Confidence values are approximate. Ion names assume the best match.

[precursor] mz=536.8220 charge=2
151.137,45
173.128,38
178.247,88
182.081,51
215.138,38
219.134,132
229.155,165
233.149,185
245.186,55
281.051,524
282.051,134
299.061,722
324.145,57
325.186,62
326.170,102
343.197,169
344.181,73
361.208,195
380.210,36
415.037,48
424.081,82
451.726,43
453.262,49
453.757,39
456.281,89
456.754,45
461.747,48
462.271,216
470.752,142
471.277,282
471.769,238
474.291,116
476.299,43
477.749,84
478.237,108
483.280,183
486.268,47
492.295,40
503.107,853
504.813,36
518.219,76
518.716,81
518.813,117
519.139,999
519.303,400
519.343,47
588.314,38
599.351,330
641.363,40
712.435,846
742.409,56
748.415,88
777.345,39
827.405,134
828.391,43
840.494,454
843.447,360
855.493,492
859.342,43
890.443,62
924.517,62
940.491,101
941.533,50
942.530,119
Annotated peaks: 233.149 -> y2 | 361.208 -> y3 | 474.291 -> y4 | 486.268 -> b4 | 599.351 -> b5 | 712.435 -> b6 | 840.494 -> b7 | 941.533 -> b8 | 471.277 -> b8^2 | 215.138 -> y2-18 | 343.197 -> y3-18 | 344.181 -> y3-17 | 456.281 -> y4-18 | 924.517 -> b8-17 | 462.271 -> b8-18^2
Potential peptides:
  TRDLLIQTI [99%]
PTMs: none | Chemical formula: C47H85N13O15 | Species: Homo sapiens | Neutral mass: 1071.629 Da
Likely also present: RLIEETISI/2 at m/z 537.31, with 219.134 -> y2 | 641.363 -> b5 | 742.409 -> b6 | 855.493 -> b7 | 942.530 -> b8

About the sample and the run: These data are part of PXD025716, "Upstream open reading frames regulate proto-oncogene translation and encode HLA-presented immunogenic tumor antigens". The sample derives from Homo sapiens. Sample conditions: material: CD34-enriched hematopoietic progenitor cells from mobilized blood; clinical group: benign (no hematological malignancy); extract: HLA class I peptides (W6/32 immunoaffinity); method: nano-LC-MS/MS, Orbitrap Fusion Lumos, CID, positive. Sample preparation did not include digestion with a protease. Ion dissociation was performed by CID.